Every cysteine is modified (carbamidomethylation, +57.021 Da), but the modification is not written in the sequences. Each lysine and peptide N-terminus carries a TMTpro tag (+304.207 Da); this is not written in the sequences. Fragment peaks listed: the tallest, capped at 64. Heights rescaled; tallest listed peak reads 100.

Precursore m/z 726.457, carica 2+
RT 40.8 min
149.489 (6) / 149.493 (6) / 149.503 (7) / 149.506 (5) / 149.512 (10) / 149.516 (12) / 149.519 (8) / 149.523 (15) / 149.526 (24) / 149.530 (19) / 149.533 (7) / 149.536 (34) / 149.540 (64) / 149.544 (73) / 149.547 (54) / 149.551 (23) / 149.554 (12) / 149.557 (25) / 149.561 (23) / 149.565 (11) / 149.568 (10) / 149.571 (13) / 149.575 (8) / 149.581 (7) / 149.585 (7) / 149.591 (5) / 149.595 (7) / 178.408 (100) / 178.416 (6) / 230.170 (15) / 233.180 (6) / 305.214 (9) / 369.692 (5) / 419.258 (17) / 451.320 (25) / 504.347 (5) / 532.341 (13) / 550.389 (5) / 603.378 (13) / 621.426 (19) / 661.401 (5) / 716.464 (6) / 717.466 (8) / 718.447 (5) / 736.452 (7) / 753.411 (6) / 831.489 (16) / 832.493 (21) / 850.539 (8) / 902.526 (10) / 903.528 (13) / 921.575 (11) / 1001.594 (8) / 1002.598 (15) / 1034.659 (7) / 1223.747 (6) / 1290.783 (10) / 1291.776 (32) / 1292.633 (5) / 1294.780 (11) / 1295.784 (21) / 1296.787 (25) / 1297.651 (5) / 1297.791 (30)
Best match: NIALDAVK
Conf.: very high
Modifications: only the fixed ones | Molecular formula: C53[13C]14H116N12[15N]4O18 | Monoisotopic mass: 1450.9005 Da | Share of listed intensity explained: 15% | Bonds covered: 7 of 7 | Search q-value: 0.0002 | Measured neutral mass: 1450.899 Da | Peptide ends: one end was not made by the enzyme | Order not fixed by the main ion series: none
Ion assignments: tag ion 305.214, b1 419.258, y1 451.320, a2 504.347, b2 532.341, y2 550.389, b3 603.378, y3 621.426, b4 716.464, y4-H2O 718.447, y4 736.452, b5 831.489, b6 902.526, b7 1001.594

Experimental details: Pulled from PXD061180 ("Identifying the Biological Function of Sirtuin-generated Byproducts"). The sample is from Homo sapiens. The sample: strain: HCT116; material: cell lysate; extract: soluble fraction after 48-58 °C heat gradient; multiplexed treatments: water control, O-acetyl-ADP-ribose, ADP-ribose, nicotinamide, NAD, AMP (1 mM each). Peptides were produced with trypsin as the protease. Spectra were recorded on Orbitrap Fusion Lumos using HCD fragmentation.